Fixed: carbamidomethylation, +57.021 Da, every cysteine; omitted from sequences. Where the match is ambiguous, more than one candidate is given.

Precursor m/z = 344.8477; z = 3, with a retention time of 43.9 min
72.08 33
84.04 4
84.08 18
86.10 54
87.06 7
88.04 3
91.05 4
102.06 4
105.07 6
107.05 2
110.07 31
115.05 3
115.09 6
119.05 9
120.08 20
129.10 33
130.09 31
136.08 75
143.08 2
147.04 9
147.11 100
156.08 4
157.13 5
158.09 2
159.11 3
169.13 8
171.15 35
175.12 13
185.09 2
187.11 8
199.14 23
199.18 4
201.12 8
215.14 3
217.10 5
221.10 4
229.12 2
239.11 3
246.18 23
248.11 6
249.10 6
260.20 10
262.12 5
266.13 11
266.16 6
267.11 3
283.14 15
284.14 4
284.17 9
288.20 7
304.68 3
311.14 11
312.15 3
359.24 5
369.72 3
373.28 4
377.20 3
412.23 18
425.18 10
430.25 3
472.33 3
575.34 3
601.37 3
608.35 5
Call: YFNPVGAHK, probability 0.99
PTMs: none | Bonds covered: 5 of 8 | Observed mass: 1031.521 Da
Fragment annotation:
72.08 33 immonium V
84.04 4 n/a
84.08 18 immonium K-NH3
86.10 54 n/a
87.06 7 immonium N
88.04 3 n/a
91.05 4 n/a
102.06 4 n/a
105.07 6 n/a
107.05 2 n/a
110.07 31 immonium H
115.05 3 n/a
115.09 6 n/a
119.05 9 n/a
120.08 20 immonium F
129.10 33 y1-H2O
130.09 31 y1-NH3
136.08 75 immonium Y
143.08 2 n/a
147.04 9 n/a
147.11 100 y1
156.08 4 n/a
157.13 5 n/a
158.09 2 n/a
159.11 3 n/a
169.13 8 n/a
171.15 35 n/a
175.12 13 n/a
185.09 2 n/a
187.11 8 n/a
199.14 23 n/a
199.18 4 n/a
201.12 8 n/a
215.14 3 n/a
217.10 5 n/a
221.10 4 n/a
229.12 2 n/a
239.11 3 n/a
246.18 23 n/a
248.11 6 n/a
249.10 6 n/a
260.20 10 n/a
262.12 5 int(FN)
266.13 11 int(GAH)
266.16 6 y2-H2O
267.11 3 n/a
283.14 15 a2
284.14 4 n/a
284.17 9 y2
288.20 7 n/a
304.68 3 y6 2+
311.14 11 b2
312.15 3 n/a
359.24 5 n/a
369.72 3 n/a
373.28 4 n/a
377.20 3 n/a
412.23 18 y4
425.18 10 b3
430.25 3 n/a
472.33 3 n/a
575.34 3 n/a
601.37 3 n/a
608.35 5 y6

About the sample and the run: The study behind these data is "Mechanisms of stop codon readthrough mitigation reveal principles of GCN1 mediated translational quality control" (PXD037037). The study covers Caenorhabditis elegans and Homo sapiens. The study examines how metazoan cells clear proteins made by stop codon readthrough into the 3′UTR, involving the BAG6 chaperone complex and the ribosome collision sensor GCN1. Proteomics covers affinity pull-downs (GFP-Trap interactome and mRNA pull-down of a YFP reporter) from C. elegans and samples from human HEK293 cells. Proteins were cut into peptides with trypsin. Precursors were fragmented using HCD; instrument: Q Exactive HF.